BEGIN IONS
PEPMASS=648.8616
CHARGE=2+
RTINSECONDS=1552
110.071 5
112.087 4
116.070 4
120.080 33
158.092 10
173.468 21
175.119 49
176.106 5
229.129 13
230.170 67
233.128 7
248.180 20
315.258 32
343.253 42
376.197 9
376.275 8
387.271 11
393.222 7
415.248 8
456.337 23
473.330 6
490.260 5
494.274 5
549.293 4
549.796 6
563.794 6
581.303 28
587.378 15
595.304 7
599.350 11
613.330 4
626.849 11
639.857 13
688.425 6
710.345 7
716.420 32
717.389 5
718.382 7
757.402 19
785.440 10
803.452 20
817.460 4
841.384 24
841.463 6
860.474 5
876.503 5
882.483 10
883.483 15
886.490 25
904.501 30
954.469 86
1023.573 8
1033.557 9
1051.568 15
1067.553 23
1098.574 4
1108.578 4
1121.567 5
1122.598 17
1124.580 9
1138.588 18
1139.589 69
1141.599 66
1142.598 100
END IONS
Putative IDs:
1) [TMT6plex]-ILMESTFAR (prob. 99%)
PTMs: a TMT 6/10/11-plex tag on the N-terminus; Chemical formula: C55[13C]4H98N13[15N]O16S; Calculated monoisotopic mass: 1295.7110 Da; Precursor error: -1.9 ppm; Intensity explained: 55%; Bonds covered: 8 of 8; Species: Chaetomium thermophilum; Precursor neutral mass: 1295.709 Da; Order not shown by the fragments: none
Peak identities: 112.087 -> imm(R-NH3) | 120.080 -> imm(F) | 158.092 -> y1-NH3 | 175.119 -> y1 | 229.129 -> y2-NH3 | 230.170 -> intact tag | 315.258 -> a1 | 343.253 -> b1 | 376.197 -> y3-NH3 | 393.222 -> y3 | 456.337 -> b2 | 494.274 -> y4 | 581.303 -> y5 | 587.378 -> b3 | 639.857 -> precursor-H2O++ | 688.425 -> a4 | 710.345 -> y6 | 716.420 -> b4 | 785.440 -> b5-H2O | 803.452 -> b5 | 841.384 -> y7 | 876.503 -> a6 | 886.490 -> b6-H2O | 904.501 -> b6 | 954.469 -> y8 | 1023.573 -> a7 | 1033.557 -> b7-H2O | 1051.568 -> b7 | 1122.598 -> b8

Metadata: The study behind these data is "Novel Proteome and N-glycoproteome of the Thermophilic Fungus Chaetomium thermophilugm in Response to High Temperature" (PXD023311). Organism: Thermochaetoides thermophila. Conditions of this sample: strain: CGMCC 3.17990; material: mycelium; medium: CCM medium; time: 3 days growth; temperature: 30, 50 and 55 °C mixed in one TMT set; fraction: 1. Proteolysis was carried out with trypsin. Fragmentation was carried out by HCD, with Q Exactive Plus as the instrument.